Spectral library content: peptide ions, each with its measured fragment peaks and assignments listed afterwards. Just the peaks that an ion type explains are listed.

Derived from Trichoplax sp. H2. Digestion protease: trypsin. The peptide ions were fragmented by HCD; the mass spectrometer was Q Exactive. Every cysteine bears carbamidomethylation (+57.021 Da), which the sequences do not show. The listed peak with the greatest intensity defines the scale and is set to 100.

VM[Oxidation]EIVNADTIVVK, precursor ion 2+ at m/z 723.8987
- 247.111|100 b2
- 376.153|87 b3
- 489.236|56 b4
- 859.482|56 y8
- 1200.666|54 y11
- 147.112|47 y1
- 958.545|43 y9
- 246.180|40 y2
- 1071.629|39 y10
- 129.102|39 y1-H2O
- 183.112|21 b2-CH4SO
- 345.249|16 y3
- 130.086|15 y1-NH3
- 215.138|13 internal-TI
- 461.240|12 a4
- 674.413|12 y6
Chance of being right: 99%

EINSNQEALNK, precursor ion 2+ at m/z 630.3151
- 215.139|100 a2
- 129.102|36 y1-H2O
- 261.155|32 y2
- 225.123|23 b2-H2O
- 445.277|22 y4
- 1017.487|21 y9
- 147.113|20 y1
- 339.164|19 b3-H2O
- 243.134|18 b2
- 374.238|18 y3
- 816.416|16 y7
- 87.056|16 imm(N)
- 903.448|13 y8
- 202.082|8 internal-NS
- 130.086|5 y1-NH3
- 574.313|5 y5
- 101.071|4 imm(Q)
- 1000.471|4 y9-NH3
- 426.198|4 b4-H2O
- 174.087|3 internal-NS-CO
Chance of being right: 99%

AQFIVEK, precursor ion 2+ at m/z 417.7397
- 86.097|100 imm(L/I)
- 183.076|91 b2-NH3
- 200.102|86 b2
- 375.222|65 y3
- 147.113|52 y1
- 276.156|45 y2
- 84.081|39 imm(K-NH3)
- 129.102|35 y1-H2O
- 261.159|32 internal-FI
- 258.144|32 y2-H2O
- 120.081|31 imm(F)
- 72.081|27 imm(V)
- 130.086|23 y1-NH3
- 233.164|21 internal-FI-CO
- 488.306|20 y4
- 373.214|19 y6-H2O++
- 635.373|18 y5
- 229.117|18 internal-VE
- 360.227|9 internal-FIV
- 201.122|9 internal-VE-CO
- 84.045|9 imm(E-H2O)
- 347.170|7 b3
- 101.071|7 imm(Q)
- 172.108|5 a2
Chance of being right: 99%